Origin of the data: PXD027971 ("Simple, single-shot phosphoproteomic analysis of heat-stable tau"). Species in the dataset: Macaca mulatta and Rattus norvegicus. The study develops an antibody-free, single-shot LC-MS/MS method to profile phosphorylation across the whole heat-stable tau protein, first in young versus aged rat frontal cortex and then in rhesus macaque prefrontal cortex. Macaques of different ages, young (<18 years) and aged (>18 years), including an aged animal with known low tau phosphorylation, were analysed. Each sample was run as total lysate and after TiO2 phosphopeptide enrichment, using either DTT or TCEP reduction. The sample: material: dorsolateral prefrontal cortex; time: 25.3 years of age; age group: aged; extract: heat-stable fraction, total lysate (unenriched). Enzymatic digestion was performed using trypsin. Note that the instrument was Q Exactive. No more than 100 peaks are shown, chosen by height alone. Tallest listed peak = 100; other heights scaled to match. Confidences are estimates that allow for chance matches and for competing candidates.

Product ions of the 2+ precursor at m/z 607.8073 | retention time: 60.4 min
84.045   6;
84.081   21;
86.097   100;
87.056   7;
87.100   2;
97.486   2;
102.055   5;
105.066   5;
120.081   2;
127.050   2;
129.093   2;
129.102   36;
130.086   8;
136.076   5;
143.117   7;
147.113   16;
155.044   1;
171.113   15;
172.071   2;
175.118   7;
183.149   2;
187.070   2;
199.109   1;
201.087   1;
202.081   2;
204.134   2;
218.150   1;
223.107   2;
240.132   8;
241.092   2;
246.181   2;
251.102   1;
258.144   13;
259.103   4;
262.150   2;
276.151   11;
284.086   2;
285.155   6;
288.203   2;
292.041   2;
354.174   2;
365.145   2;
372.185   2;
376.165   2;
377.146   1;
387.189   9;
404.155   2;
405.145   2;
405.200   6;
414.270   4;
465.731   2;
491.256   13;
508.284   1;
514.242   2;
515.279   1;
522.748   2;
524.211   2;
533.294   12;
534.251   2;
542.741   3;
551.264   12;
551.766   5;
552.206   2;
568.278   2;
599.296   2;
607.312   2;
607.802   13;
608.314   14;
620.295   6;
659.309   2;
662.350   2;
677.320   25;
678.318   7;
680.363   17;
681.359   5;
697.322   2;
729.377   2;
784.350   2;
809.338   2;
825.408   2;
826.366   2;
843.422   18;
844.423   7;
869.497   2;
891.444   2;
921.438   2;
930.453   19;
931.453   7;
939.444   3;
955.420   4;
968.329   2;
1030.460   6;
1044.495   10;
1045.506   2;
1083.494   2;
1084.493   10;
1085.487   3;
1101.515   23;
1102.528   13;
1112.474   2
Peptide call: IGNSYFKEEK
ID confidence: 99%
Formula: C55H83N13O18 | Calculated mass: 1213.5979 Da | Precursor error: +1.8 ppm | Share of listed intensity explained: 74% | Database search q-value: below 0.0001 | Residues whose order the peaks leave open: none
Peaks accounted for: imm(E-H2O) at 84.045, imm(K-NH3) at 84.081, imm(L/I) at 86.097, imm(N) at 87.056, imm(L/I) isotope at 87.100, imm(E) at 102.055, imm(F) at 120.081, y1-H2O at 129.102, y1-NH3 at 130.086, imm(Y) at 136.076, a2 at 143.117, y1 at 147.113, b2 at 171.113, int GN at 172.071, int NS at 202.081, int SY-CO at 223.107, int GNS-H2O at 241.092, int SY at 251.102, y2-H2O at 258.144, int GNS at 259.103, y2 at 276.151, b3 at 285.155, b4-H2O at 354.174, int NSY at 365.145, b4 at 372.185, y3-H2O at 387.189, y3 at 405.200, y7++ at 465.731, y8-NH3++ at 514.242, y4-H2O at 515.279, y8++ at 522.748, y4 at 533.294, int FKEE at 534.251, y9-NH3++ at 542.741, y9++ at 551.264, y9++ isotope at 551.766, int YFKE at 568.278, parent-NH3++ at 599.296, parent++ at 607.802, y5-H2O at 662.350, y5 at 680.363, y5 isotope at 681.359, y6-H2O at 825.408, y6 at 843.422, y6 isotope at 844.423, b8-H2O at 921.438, y7 at 930.453, y7 isotope at 931.453, b8 at 939.444, y8 at 1044.495, y8 isotope at 1045.506, y9-H2O at 1083.494, y9-NH3 at 1084.493, y9-NH3 isotope at 1085.487, y9 at 1101.515